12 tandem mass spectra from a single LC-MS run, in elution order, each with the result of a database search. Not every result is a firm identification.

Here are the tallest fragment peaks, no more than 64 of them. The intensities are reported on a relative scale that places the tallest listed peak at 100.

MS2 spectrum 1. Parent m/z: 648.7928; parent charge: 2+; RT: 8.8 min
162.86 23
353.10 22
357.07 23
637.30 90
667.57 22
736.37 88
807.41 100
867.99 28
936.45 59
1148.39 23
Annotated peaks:
637.30	y5
736.37	y6 +V
807.41	y7 +A
936.45	y8 +E
Rank 1: GDSTEAVNAYNR
P(correct): 90%
Calculated monoisotopic mass: 1295.5742 Da; Mass error: -2.4 ppm; From protein: Amino acid-binding protein (CPZ25_019040, A0A4P9CEZ6); Neutral mass: 1295.571 Da

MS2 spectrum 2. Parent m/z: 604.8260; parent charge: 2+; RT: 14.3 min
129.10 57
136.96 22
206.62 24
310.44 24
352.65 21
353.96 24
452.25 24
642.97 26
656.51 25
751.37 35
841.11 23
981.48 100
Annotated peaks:
751.37	y7
981.48	y9 +MV
Rank 1: KVMVAAADTFR
P(correct): 60%
Neutral mass: 1207.637 Da

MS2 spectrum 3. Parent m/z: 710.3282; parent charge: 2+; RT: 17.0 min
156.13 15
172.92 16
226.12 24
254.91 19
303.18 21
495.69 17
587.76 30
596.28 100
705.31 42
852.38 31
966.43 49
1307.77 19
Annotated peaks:
303.18	y3 +GAR
705.31	y7
852.38	y8 +F
966.43	y9 +N
596.28	y11++ +PQ
587.76	y11-NH3++
226.12	internal-PQ
Rank 1: LDPQNFEASDGAR
P(correct): 90%
Calculated monoisotopic mass: 1418.6426 Da; Mass error: -0.5 ppm; From protein: Alpha/beta hydrolase (CPZ25_019210, A0A4P9CCE6); Neutral mass: 1418.642 Da

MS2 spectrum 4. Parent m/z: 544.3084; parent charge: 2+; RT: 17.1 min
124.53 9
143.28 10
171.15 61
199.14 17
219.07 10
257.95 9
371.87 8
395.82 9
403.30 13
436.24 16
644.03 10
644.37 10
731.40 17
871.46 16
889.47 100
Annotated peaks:
644.37	y5
731.40	y6 +S
889.47	y8 +GT
199.14	b2 +VV
871.46	y8-H2O
436.24	y8-H2O++
171.15	a2
Rank 1: VVGTSLENIR
P(correct): 90%
Calculated monoisotopic mass: 1086.6033 Da; Mass error: -1.0 ppm; From protein: Sugar-binding transcriptional regulator (CPZ25_000515, A0A4P9C3H7); Neutral mass: 1086.602 Da

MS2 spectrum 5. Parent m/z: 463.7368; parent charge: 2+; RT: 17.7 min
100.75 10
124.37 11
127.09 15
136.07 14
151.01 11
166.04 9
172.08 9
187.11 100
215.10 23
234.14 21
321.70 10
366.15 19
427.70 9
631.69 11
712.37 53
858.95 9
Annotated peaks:
234.14	y2 +SK
712.37	y6
215.10	b2 +DV
187.11	a2
366.15	internal-AMY
136.07	immonium Y
Rank 1: DVAMYISK
P(correct): 80%
Neutral mass: 925.459 Da

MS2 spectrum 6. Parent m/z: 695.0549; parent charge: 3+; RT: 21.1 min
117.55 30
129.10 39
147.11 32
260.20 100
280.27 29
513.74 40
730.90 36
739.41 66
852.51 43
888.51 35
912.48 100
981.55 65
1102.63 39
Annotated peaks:
147.11	y1 +K
260.20	y2 +I
888.51	y8
1102.63	y10 +VD
739.41	b7
852.51	b8 +I
981.55	b9 +E
912.48	b17++
129.10	y1-H2O
Rank 1: RLVQQGGIEVDGNKITDIK
P(correct): 90%
Calculated monoisotopic mass: 2082.1433 Da; Mass error: -0.2 ppm; From protein: Tyrosine--tRNA ligase (tyrS, A0A4P9C8D3); Neutral mass: 2082.143 Da

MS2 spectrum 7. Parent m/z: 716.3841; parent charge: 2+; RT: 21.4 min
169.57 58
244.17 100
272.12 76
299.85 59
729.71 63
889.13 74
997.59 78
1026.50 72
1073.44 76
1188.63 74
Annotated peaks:
244.17	y2 +PK
997.59	y8
272.12	b3 +AAE
Rank 1: AAEYFIDKLHPK
P(correct): 90%
Calculated monoisotopic mass: 1430.7558 Da; Mass error: -1.5 ppm; From protein: Hydrolase (CPZ25_008270, A0A4P9C7H4); Neutral mass: 1430.754 Da

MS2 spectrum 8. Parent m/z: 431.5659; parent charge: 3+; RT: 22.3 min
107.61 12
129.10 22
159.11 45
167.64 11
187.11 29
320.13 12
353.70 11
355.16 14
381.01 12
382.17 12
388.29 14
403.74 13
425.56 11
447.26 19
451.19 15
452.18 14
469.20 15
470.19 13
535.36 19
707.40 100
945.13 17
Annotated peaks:
388.29	y3 +LKK
535.36	y4 +F
707.40	y6 +GD
403.74	y7++ +V
447.26	y8++ +S
129.10	y1-H2O
382.17	b4-H2O
469.20	b5-H2O
470.19	b5-NH3
425.56	precursor-H2O+++
159.11	internal-VS-CO
187.11	internal-VS
320.13	internal-GDF
Rank 1: QGDVSVGDFLKK
P(correct): 90%
Calculated monoisotopic mass: 1291.6772 Da; Mass error: -1.0 ppm; From protein: Glutamate--tRNA ligase (gltX, A0A4P9CEH4); Neutral mass: 1291.676 Da

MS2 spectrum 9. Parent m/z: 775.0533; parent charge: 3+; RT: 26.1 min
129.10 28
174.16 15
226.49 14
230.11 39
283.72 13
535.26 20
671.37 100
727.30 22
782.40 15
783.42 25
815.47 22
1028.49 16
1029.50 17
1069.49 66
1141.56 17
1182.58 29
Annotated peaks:
671.37	y6
1028.49	y9 +DNQ
1141.56	y10 +I
230.11	b2 +TQ
1069.49	b9
535.26	b9++
1182.58	b10 +I
129.10	y1-H2O
782.40	y7-NH3
Rank 1: TQIPHESFEIIDNQPAENLK
P(correct): 90%
Calculated monoisotopic mass: 2322.1492 Da; Mass error: -4.8 ppm; From protein: Uncharacterized protein (CPZ25_007900, A0A4P9C760); Neutral mass: 2322.138 Da

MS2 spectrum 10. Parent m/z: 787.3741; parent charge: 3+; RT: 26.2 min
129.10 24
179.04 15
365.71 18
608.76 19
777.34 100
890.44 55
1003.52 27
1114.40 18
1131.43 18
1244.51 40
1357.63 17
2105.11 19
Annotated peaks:
777.34	y7
890.44	y8 +L
1003.52	y9 +L
1131.43	b11
1244.51	b12 +I
1114.40	b11-NH3
Rank 1: EGSDVHYDNGGILLLGSQDNTR
P(correct): 60%
Neutral mass: 2359.100 Da

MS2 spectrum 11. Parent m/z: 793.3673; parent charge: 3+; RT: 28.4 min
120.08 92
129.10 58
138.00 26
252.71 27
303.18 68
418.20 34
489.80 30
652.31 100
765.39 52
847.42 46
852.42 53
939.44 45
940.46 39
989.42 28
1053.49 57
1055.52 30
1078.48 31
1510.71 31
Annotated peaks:
303.18	y2 +QR
418.20	y3 +D
652.31	y5 +SF
765.39	y6 +I
852.42	y7 +S
939.44	y8 +S
1053.49	y9 +N
847.42	b8
120.08	immonium F
Rank 1: FNKGTDALTDDFNSSISFDQR
P(correct): 90%
Calculated monoisotopic mass: 2377.0822 Da; Mass error: -0.9 ppm; From protein: Argininosuccinate lyase (argH, A0A4P9C4N4); Neutral mass: 2377.080 Da

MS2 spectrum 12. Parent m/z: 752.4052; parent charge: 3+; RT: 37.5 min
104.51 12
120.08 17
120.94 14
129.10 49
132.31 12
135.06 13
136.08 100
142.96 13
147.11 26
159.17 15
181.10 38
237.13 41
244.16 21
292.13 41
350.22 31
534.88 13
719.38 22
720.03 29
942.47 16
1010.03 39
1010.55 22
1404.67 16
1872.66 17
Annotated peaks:
147.11	y1 +K
244.16	y2 +P
1010.03	y16++
719.38	y17+++ +H
237.13	b2 +VH
350.22	b3 +L
129.10	y1-H2O
120.08	immonium F
136.08	immonium Y
Rank 1: VHLFRPFSEKYFFEALPK
P(correct): 60%
Neutral mass: 2254.194 Da

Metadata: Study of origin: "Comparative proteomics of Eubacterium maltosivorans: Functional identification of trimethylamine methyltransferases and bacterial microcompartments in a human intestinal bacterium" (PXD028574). Organism of origin: Eubacterium maltosivorans. Sample details: material: cells; medium: basal medium with 2.5 g/L peptone and 2.5 g/L yeast extract; time: late exponential phase. For digestion, trypsin was used. Mass spectrometer: Orbitrap Exploris 480. Fragmentation method: HCD.